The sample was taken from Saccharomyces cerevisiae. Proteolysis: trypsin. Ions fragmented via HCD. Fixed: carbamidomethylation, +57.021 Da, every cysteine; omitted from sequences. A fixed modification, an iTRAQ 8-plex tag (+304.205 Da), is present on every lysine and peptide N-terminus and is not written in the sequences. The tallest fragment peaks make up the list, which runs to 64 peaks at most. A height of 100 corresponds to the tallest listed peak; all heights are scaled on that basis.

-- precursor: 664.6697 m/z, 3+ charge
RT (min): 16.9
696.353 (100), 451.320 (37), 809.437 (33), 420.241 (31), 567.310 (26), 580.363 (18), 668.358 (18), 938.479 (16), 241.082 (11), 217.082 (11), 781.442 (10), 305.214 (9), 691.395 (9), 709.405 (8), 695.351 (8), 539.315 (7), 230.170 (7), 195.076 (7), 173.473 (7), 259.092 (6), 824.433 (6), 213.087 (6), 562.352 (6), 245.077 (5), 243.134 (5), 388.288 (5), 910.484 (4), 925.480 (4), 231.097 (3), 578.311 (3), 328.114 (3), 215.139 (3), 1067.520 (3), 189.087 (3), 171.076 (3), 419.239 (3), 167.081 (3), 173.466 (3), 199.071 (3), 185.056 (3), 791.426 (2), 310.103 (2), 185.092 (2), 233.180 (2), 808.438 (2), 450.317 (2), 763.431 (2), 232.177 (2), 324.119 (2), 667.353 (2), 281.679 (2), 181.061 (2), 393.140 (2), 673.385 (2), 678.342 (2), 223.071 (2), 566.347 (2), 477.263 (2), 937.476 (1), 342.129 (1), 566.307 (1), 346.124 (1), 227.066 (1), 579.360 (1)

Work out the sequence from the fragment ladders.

The precursor has m/z 664.6697 and charge 3+, which gives a neutral mass of 1990.987 Da.

y ladder, starting at 19.018 for water plus a proton, read from the C-terminus:
y1 451.320: +432.302 = K(+304.21)
y2 580.363: +129.043 = E
y3 709.405: +129.042 = E
y4 824.433: +115.028 = D
y5 925.480: +101.047 = T
MH+ exceeds the last y ion by 1066.51, corresponding to an unresolved gap

b series, N-terminal end first, starting from the mass of a proton (1.007):
b1 420.241: +419.234 = D with the terminal +304.21
b2 567.310: +147.069 = F
b3 696.353: +129.043 = E
b4 809.437: +113.084 = L/I
b5 938.479: +129.042 = E
b6 1067.520: +129.041 = E

The matching peptide is DFELEETDEEK; 1990.983 Da is its calculated mass. Note that the steps do not separate L from I.

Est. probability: 99%
Fragment assignments: b3 (696.35); y1 (451.32); b4 (809.44); b1 (420.24); b2 (567.31); y2 (580.36); a3 (668.36); b5 (938.48); int EE-18 (241.08); int TD (217.08); a4 (781.44); tag ion (305.21); y3-18 (691.40); y3 (709.41); a2 (539.32); int EE (259.09); y4 (824.43); int ET-18 (213.09); y2-18 (562.35); int DE (245.08); int EL (243.13); a5 (910.48); y5 (925.48); int ET (231.10); int ETD-18 (328.11); int EL-28 (215.14); b6 (1067.52); int TD-28 (189.09); int TD-18 (199.07); b4-18 (791.43); y2-18^2 (281.68); b3-18 (678.34); int ETD (346.12); int DE-18 (227.07)